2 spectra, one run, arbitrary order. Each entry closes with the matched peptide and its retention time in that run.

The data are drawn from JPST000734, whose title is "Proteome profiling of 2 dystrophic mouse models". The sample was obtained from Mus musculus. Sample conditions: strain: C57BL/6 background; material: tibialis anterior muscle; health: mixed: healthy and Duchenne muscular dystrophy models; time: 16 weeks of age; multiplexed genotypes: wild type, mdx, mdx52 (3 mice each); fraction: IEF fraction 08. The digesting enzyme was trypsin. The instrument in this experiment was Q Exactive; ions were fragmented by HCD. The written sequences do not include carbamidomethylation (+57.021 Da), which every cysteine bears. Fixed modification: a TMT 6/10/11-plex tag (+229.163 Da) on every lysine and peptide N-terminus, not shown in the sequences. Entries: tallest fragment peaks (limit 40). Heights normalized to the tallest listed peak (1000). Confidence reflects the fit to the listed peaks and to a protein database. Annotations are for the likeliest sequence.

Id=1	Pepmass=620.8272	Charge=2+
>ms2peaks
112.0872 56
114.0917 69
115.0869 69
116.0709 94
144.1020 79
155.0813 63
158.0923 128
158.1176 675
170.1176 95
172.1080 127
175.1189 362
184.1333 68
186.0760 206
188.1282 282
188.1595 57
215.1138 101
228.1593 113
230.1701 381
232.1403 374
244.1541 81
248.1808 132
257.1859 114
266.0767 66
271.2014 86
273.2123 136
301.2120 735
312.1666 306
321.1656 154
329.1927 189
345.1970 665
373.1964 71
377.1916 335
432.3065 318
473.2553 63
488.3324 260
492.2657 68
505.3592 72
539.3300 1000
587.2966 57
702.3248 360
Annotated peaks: 175.1189 -> y1 +R | 232.1403 -> y2 +G | 329.1927 -> y3 +P | 539.3300 -> y5 +PL | 345.1970 -> b1 +N[Deamidated] | 473.2553 -> b2 +Q | 587.2966 -> b3 +N | 702.3248 -> b4 +D | 158.0923 -> y1-NH3 | 215.1138 -> y2-NH3 | 312.1666 -> y3-NH3 | 155.0813 -> internal-PG | 112.0872 -> immonium R-NH3 | 230.1701 -> cleaved tag
Proposed peptides:
#1 N[Deamidated]QNDPLPGR (prob. 95%)
Recorded at 27.3 min

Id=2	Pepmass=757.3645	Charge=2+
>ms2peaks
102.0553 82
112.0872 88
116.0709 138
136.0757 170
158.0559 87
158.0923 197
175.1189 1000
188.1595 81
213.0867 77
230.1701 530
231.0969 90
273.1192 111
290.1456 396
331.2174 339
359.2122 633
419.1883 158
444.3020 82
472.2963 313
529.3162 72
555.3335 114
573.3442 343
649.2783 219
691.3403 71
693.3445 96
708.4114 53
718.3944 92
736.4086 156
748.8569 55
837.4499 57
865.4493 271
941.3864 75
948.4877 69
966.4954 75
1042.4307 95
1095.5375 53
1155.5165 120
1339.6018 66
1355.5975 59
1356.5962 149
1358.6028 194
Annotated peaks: 175.1189 -> y1 +R | 290.1456 -> y2 +D | 419.1883 -> y3 +E | 649.2783 -> y5 +TE | 941.3864 -> y7 +YQ[Deamidated] | 1042.4307 -> y8 +T | 1155.5165 -> y9 +L | 359.2122 -> b1 +E | 472.2963 -> b2 +L | 573.3442 -> b3 +T | 736.4086 -> b4 +Y | 865.4493 -> b5 +Q[Deamidated] | 966.4954 -> b6 +T | 1095.5375 -> b7 +E | 1339.6018 -> b9 +ED | 158.0923 -> y1-NH3 | 273.1192 -> y2-NH3 | 555.3335 -> b3-H2O | 718.3944 -> b4-H2O | 948.4877 -> b6-H2O | 331.2174 -> a1 | 444.3020 -> a2 | 708.4114 -> a4 | 837.4499 -> a5 | 748.8569 -> parent-NH3++ | 213.0867 -> internal-Q[Deamidated]T-H2O | 231.0969 -> internal-Q[Deamidated]T | 102.0553 -> immonium E | 112.0872 -> immonium R-NH3 | 136.0757 -> immonium Y | 230.1701 -> cleaved tag
Proposed peptides:
#1 ELTYQ[Deamidated]TEEDR (prob. 99%)
Recorded at 31.8 min